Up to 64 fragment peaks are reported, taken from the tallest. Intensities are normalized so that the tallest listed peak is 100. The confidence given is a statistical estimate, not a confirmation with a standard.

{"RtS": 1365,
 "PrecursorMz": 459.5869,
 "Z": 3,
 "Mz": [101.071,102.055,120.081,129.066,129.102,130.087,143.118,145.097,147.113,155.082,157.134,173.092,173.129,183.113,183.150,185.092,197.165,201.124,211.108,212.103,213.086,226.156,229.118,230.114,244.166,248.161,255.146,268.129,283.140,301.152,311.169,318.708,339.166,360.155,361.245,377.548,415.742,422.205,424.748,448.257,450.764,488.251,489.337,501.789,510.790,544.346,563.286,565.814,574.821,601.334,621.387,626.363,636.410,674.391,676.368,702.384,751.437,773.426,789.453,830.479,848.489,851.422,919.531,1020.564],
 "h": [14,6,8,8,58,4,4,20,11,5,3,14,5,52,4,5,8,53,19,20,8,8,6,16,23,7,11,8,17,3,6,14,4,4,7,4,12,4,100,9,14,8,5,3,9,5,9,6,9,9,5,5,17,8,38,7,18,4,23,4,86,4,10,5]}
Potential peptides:
1. EVGATAPDFKLTK - 0.99
Calculated mass: 1375.7347 Da
Error: +3.0 ppm
Share of listed intensity explained: 69%
Bond coverage: 10 of 12
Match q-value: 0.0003
Protein match: Thiol peroxidase (tpx, F0RDA7)
Protein positions: 19-31
Cleavage: one end was not made by the enzyme
Residues the ladder does not order: E1-V2, G3-A4
Annotation: 147.113 is y1 +K, 248.161 is y2 +T, 361.245 is y3 +L, 489.337 is y4 +K, 636.410 is y5 +F, 318.708 is y5^2, 751.437 is y6 +D, 848.489 is y7 +P, 424.748 is y7^2, 919.531 is y8 +A, 510.790 is y9^2 +T, 574.821 is y11^2 +GA, 229.118 is b2 +EV, 129.102 is y1-18, 130.087 is y1-17, 830.479 is y7-18, 415.742 is y7-18^2, 501.789 is y9-18^2, 565.814 is y11-18^2, 211.108 is b2-18, 268.129 is b3-18, 339.166 is b4-18, 102.055 is a1, 201.124 is a2, 101.071 is internal GA-28, 129.066 is internal GA, 145.097 is internal AT-28, 155.082 is internal AT-18, 173.092 is internal AT, 185.092 is internal PD-28, 212.103 is internal GAT-18, 213.086 is internal PD, 230.114 is internal GAT, 301.152 is internal GATA, 360.155 is internal PDF, 488.251 is internal PDFK, 601.334 is internal PDFKL, 702.384 is internal PDFKLT, 120.081 is Imm-F

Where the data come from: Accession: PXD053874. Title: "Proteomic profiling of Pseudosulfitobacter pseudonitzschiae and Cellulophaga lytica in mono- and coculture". The study covers Cellulophaga lytica and Pseudosulfitobacter pseudonitzschiae. Experimental condition: material: cells from agar colonies; medium: RMAR agar (1.2% agar). Proteins were cut into peptides with trypsin. How were the spectra acquired? On Orbitrap Exploris 480, using HCD.